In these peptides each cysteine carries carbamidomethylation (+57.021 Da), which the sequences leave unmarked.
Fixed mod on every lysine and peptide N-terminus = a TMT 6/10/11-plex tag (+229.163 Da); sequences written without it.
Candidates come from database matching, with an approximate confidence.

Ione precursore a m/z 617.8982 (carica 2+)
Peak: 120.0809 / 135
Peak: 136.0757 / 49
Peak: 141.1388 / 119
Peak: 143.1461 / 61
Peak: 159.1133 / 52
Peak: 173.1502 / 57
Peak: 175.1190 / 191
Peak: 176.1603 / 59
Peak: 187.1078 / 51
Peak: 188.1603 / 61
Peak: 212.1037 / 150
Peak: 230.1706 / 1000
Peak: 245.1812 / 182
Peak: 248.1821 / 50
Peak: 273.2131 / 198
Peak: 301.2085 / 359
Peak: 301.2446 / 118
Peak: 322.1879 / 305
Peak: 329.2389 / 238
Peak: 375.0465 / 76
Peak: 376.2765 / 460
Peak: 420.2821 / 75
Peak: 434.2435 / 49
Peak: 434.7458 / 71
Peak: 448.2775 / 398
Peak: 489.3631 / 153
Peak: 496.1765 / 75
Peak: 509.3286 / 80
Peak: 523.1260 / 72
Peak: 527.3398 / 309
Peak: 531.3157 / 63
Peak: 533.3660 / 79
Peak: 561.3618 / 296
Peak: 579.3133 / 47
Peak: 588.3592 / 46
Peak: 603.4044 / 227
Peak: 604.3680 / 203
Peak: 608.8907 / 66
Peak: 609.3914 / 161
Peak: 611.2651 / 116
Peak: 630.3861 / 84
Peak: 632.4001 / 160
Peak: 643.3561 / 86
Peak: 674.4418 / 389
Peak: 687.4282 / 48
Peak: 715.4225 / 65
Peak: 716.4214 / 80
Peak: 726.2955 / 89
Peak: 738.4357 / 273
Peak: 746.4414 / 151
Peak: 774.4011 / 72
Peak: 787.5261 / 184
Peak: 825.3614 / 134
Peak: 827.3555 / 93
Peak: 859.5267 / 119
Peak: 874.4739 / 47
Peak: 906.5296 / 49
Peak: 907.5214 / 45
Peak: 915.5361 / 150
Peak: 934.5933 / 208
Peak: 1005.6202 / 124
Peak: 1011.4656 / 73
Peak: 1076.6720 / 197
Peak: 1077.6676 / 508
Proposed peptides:
- AFIANLK - 99%
Modifications: only the fixed ones | Error: -2.6 ppm | Intensity explained: 48% | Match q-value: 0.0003 | Neutral mass: 1233.782 Da | Order not shown by the fragments: none
Fragment matches:
Peak: 120.0809 / 135 [F immonium]
Peak: 136.0757 / 49 [?]
Peak: 141.1388 / 119 [?]
Peak: 143.1461 / 61 [?]
Peak: 159.1133 / 52 [?]
Peak: 173.1502 / 57 [?]
Peak: 175.1190 / 191 [?]
Peak: 176.1603 / 59 [?]
Peak: 187.1078 / 51 [?]
Peak: 188.1603 / 61 [?]
Peak: 212.1037 / 150 [?]
Peak: 230.1706 / 1000 [whole tag]
Peak: 245.1812 / 182 [?]
Peak: 248.1821 / 50 [?]
Peak: 273.2131 / 198 [a1]
Peak: 301.2085 / 359 [b1]
Peak: 301.2446 / 118 [?]
Peak: 322.1879 / 305 [?]
Peak: 329.2389 / 238 [?]
Peak: 375.0465 / 76 [?]
Peak: 376.2765 / 460 [y1]
Peak: 420.2821 / 75 [a2]
Peak: 434.2435 / 49 [?]
Peak: 434.7458 / 71 [?]
Peak: 448.2775 / 398 [b2]
Peak: 489.3631 / 153 [y2]
Peak: 496.1765 / 75 [?]
Peak: 509.3286 / 80 [?]
Peak: 523.1260 / 72 [?]
Peak: 527.3398 / 309 [?]
Peak: 531.3157 / 63 [?]
Peak: 533.3660 / 79 [a3]
Peak: 561.3618 / 296 [b3]
Peak: 579.3133 / 47 [?]
Peak: 588.3592 / 46 [?]
Peak: 603.4044 / 227 [y3]
Peak: 604.3680 / 203 [?]
Peak: 608.8907 / 66 [prec-H2O²⁺]
Peak: 609.3914 / 161 [prec-NH3²⁺]
Peak: 611.2651 / 116 [?]
Peak: 630.3861 / 84 [?]
Peak: 632.4001 / 160 [b4]
Peak: 643.3561 / 86 [?]
Peak: 674.4418 / 389 [y4]
Peak: 687.4282 / 48 [?]
Peak: 715.4225 / 65 [?]
Peak: 716.4214 / 80 [?]
Peak: 726.2955 / 89 [?]
Peak: 738.4357 / 273 [?]
Peak: 746.4414 / 151 [b5]
Peak: 774.4011 / 72 [?]
Peak: 787.5261 / 184 [y5]
Peak: 825.3614 / 134 [?]
Peak: 827.3555 / 93 [?]
Peak: 859.5267 / 119 [b6]
Peak: 874.4739 / 47 [?]
Peak: 906.5296 / 49 [?]
Peak: 907.5214 / 45 [?]
Peak: 915.5361 / 150 [?]
Peak: 934.5933 / 208 [y6]
Peak: 1005.6202 / 124 [?]
Peak: 1011.4656 / 73 [?]
Peak: 1076.6720 / 197 [?]
Peak: 1077.6676 / 508 [?]

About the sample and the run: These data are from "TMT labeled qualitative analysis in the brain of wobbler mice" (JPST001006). Sample from Mus musculus. Experimental condition: material: brain; tmt mix: wobbler and wild type; fraction: 12. Enzyme: trypsin. The peptides were measured on Q Exactive.